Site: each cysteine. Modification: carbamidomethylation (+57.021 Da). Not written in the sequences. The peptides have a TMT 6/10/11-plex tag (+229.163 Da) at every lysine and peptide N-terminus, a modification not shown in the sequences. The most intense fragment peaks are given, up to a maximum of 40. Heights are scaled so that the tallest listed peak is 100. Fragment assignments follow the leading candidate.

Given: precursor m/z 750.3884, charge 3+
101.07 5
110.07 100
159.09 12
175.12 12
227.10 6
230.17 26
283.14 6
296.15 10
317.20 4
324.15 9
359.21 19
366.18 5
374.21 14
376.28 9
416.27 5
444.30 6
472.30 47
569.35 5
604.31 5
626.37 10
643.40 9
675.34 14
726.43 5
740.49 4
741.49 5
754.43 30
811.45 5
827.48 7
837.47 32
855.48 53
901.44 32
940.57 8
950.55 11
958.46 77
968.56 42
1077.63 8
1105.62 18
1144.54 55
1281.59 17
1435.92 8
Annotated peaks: Imm-Q (101.07); Imm-H (110.07); Imm-W (159.09); y1+ (175.12); internal PE (227.10); cleaved tag (230.17); internal PGQ (283.14); internal HW-CO (296.15); internal HW (324.15); b1+ (359.21); y4+ (374.21); a2+ (444.30); b2+ (472.30); b3+ (569.35); y6+ (604.31); b4+ (626.37); y7+ (675.34); a5+ (726.43); b5+ (754.43); a6+ (827.48); b6-H2O+ (837.47); b6+ (855.48); y9+ (901.44); a7+ (940.57); b7-H2O+ (950.55); y10+ (958.46); b7+ (968.56); a8+ (1077.63); b8+ (1105.62); y11+ (1144.54); y12+ (1281.59)
Leading candidate: ELPGQTLHWGPEATEAAGR
How sure: 99%
PTMs: only the fixed ones
Chemical formula: C96[13C]4H154N27[15N]O31
Monoisotopic mass: 2248.1439 Da
Mass error: -0.3 ppm
Matched intensity: 93%
Bonds covered: 14 of 18
Species: Homo sapiens
Order not fixed by the main ion series: P11-E12, T14-E15, A16-G18

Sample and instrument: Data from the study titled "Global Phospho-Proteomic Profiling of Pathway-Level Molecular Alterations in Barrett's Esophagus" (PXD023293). Source species: Homo sapiens. The sample: material: esophageal biopsy; multiplexed: Barrett's esophagus, paired adjacent normal and non-Barrett's control biopsies. Protease: trypsin. The spectra were recorded on Q Exactive HF-X. The software merged each recognised isotope cluster into one peak at charge 1.